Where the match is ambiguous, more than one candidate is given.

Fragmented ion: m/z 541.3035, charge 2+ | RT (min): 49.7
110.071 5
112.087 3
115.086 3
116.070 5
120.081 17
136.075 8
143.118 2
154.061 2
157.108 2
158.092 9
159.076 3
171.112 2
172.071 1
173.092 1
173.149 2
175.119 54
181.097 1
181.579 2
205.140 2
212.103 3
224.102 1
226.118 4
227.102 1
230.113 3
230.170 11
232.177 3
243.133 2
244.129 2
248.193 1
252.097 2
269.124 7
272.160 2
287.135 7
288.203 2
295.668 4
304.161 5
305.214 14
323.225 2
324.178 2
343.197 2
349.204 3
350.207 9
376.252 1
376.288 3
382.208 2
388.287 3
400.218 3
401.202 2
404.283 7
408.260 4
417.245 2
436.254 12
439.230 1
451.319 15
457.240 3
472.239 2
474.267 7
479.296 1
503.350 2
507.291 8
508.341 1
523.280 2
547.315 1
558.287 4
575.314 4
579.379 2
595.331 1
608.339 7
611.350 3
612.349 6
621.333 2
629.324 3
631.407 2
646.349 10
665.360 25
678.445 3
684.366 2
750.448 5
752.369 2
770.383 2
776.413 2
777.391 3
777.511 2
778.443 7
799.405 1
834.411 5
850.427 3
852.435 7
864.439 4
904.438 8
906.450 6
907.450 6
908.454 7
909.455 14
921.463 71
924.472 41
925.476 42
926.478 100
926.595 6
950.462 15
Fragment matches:
- 175.119: y1 +R
- 304.161: y2 +E
- 417.245: y3 +L
- 474.267: y4 +G
- 575.314: y5 +T
- 646.349: y6 +A
- 436.254: b1 +(tmtpro)-M
- 507.291: b2 +A
- 608.339: b3 +T
- 665.360: b4 +G
- 778.443: b5 +L
- 157.108: y1-18
- 158.092: y1-17
- 287.135: y2-17
- 400.218: y3-17
- 457.240: y4-17
- 558.287: y5-17
- 629.324: y6-17
- 408.260: a1
- 479.296: a2
- 750.448: a5
- 212.103: internal-ATG-18
- 230.113: internal-ATG
- 272.160: internal-TGL
- 343.197: internal-ATGL
- 401.202: internal-TGLE
- 112.087: imm(R-17)
- 305.214: cleaved tag
Putative IDs:
1) (tmtpro)-MATGLER 0.99
Mods: a TMTpro tag on the N-terminus
Calculated mass: 1080.5922 Da
Matched intensity: 29%
From protein: Heterogeneous nuclear ribonucleoprotein M (Hnrnpm, Q9D0E1)
Position in protein: 550-556
Taxon: Mus musculus
Precursor neutral mass: 1080.592 Da
Order not shown by the fragments: none

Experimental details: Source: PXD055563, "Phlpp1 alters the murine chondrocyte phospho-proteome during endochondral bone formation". Sample species: Mus musculus. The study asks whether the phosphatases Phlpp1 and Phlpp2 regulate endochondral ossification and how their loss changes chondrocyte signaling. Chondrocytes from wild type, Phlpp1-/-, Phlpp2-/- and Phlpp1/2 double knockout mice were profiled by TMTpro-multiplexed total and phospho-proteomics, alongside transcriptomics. Protein cleavage by trypsin. Analysis was carried out on Orbitrap Fusion Lumos.